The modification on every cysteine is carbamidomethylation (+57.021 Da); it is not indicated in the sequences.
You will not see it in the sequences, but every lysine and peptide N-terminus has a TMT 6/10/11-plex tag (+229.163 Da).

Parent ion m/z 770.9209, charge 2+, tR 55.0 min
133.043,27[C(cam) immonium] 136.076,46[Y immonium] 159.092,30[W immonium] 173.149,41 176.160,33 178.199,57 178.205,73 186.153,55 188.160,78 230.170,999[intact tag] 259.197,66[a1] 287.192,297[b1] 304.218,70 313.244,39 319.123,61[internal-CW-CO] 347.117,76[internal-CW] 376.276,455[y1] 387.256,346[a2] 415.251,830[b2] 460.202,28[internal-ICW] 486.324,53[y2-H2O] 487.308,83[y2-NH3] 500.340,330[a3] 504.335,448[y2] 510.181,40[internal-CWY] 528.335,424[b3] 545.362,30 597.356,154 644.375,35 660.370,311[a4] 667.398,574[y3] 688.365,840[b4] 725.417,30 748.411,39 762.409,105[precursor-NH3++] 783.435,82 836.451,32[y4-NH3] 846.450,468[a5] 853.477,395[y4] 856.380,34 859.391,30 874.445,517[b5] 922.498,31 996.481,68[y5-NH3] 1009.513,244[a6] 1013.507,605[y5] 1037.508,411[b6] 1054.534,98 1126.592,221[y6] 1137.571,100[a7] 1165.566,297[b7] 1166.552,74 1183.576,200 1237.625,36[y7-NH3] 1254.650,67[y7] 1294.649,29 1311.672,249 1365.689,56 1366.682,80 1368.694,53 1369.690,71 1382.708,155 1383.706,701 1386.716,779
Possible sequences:
  GQICWYQK, 99%
PTMs: only the fixed ones
Monoisotopic mass: 1539.8274 Da
Precursor error: -0.1 ppm
Matched intensity: 74%
Bond coverage: 7 of 7
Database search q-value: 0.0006
Residues the ladder does not order: none

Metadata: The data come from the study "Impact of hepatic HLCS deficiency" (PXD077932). Sample from Mus musculus. Recorded for this sample: run type: fraction series; material: liver; genotype: Hlcs floxed; time: 24 h fasted; tmt mix: eGFP-injected control and iCre-injected Hlcs liver knockout; fraction: 11. Digestion of the proteins employed trypsin. Tandem mass spectra were obtained on Orbitrap Fusion Lumos by means of HCD fragmentation.